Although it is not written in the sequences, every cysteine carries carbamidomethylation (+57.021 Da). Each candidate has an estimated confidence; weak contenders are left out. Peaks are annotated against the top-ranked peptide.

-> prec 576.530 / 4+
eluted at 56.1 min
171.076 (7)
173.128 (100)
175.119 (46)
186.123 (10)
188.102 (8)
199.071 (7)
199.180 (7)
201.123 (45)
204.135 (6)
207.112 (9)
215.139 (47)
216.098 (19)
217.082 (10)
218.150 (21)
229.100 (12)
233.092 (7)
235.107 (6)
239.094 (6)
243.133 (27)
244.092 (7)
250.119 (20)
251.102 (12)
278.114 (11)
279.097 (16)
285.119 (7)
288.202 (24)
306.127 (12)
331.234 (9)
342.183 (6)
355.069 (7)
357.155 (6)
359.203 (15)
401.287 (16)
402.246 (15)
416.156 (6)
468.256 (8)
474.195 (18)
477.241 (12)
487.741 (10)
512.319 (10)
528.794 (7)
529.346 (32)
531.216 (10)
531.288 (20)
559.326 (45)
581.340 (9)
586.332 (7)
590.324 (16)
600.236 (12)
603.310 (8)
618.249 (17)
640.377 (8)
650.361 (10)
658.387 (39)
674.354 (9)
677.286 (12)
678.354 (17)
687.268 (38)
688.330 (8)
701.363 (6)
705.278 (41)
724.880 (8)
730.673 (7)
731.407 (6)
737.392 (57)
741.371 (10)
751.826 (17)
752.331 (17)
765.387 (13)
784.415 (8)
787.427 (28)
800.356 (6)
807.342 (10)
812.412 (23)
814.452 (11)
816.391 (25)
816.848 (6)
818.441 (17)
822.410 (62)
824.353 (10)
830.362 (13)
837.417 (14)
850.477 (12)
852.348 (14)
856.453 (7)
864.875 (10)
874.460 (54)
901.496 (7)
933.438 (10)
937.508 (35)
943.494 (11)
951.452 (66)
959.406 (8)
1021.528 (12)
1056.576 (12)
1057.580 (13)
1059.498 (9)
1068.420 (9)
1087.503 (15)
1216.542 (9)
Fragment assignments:
- 218.150: y2 +AK
- 331.234: y3 +I
- 559.326: y5 +PM
- 674.354: y6 +D
- 837.417: y7 +Y
- 487.741: y8++ +H
- 730.673: y20+++
- 243.133: b2 +IE
- 201.123: y2-NH3
- 215.139: a2
Best hit: IETGVRDGDEVSAHYDPMIAK (high)
Theoretical neutral mass: 2302.0900 Da
Matched intensity: 14%
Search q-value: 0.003
Protein match: Methylcrotonoyl-CoA carboxylase subunit alpha, mitochondrial (mccc1, A0A8C4HP82)
Stretches of unproven order: T3-A13, P17-M18, A20-K21

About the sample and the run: The biological source of the sample is Dicentrarchus labrax. The enzyme used for digestion was trypsin. Spectrometer: Q Exactive.